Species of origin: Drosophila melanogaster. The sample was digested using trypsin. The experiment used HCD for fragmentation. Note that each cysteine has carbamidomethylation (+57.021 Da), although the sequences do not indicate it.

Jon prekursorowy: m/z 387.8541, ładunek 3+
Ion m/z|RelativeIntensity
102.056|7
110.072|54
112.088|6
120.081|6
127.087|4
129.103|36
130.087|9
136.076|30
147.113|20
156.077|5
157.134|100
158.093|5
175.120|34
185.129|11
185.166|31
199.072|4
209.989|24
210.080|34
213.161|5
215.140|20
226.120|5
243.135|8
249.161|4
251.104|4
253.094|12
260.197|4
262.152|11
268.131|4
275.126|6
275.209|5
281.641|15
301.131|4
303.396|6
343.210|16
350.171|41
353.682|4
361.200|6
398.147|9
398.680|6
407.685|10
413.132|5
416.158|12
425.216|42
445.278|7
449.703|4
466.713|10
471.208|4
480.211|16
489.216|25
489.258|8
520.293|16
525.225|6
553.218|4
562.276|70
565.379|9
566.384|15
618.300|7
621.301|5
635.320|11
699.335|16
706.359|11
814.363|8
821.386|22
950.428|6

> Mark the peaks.
175.120: y1 +R, 262.152: y2 +S, 425.216: y3 +Y, 562.276: y4 +H, 281.641: y4++, 699.335: y5 +H, 350.171: y5++, 814.363: y6 +D, 407.685: y6++, 489.216: y7++ +Y, 185.129: b2 +AI, 158.093: y1-NH3, 398.680: y6-H2O++, 480.211: y7-H2O++, 157.134: a2, 251.104: internal YS, 253.094: internal DH, 275.126: internal HH, 301.131: internal HY, 416.158: internal YDH, 525.225: internal HHYS, 553.218: internal YDHH, 110.072: Imm-H, 112.088: Imm-R-NH3, 136.076: Imm-Y

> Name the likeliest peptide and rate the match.
AIYDHHYSR (0.99)
Likely co-fragmented peptide: VLEDADMNKK [z=3] - 147.113: y1, 213.161: b2, 275.209: y2, 520.293: y4, 635.320: y5, 706.359: y6, 821.386: y7, 950.428: y8